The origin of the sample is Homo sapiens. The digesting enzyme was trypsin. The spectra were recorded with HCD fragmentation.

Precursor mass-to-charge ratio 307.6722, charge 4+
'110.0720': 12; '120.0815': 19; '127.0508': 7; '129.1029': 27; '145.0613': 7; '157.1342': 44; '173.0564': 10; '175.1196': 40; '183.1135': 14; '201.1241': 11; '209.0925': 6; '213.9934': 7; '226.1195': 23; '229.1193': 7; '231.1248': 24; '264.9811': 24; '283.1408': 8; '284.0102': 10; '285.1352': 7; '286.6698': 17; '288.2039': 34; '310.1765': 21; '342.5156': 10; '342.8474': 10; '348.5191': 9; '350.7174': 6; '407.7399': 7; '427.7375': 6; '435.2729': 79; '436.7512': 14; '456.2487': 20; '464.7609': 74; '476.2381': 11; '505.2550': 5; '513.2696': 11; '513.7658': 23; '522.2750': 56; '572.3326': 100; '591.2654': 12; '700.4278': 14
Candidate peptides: {"ALDGGNKHFLR": "confident"}
Modified residues: none
Elemental formula: C54H86N18O15
Calculated monoisotopic mass: 1226.6520 Da
Bond coverage: 8 of 10
From protein: Melanocyte protein PMEL (PMEL, P40967)
Species: Homo sapiens
Explained peaks:
175.1196 y1
288.2039 y2
435.2729 y3
572.3326 y4
286.6698 y4++
700.4278 y5
350.7174 y5++
407.7399 y6++
464.7609 y8++
310.1765 y8+++
522.2750 y9++
348.5191 y9+++
427.7375 y7-NH3++
456.2487 y8-NH3++
513.2696 y9-H2O++
513.7658 y9-NH3++
157.1342 a2
145.0613 internal-DG-CO
173.0564 internal-DG
201.1241 internal-LD-CO
229.1193 internal-LD
285.1352 internal-HF
110.0720 imm H
120.0815 imm F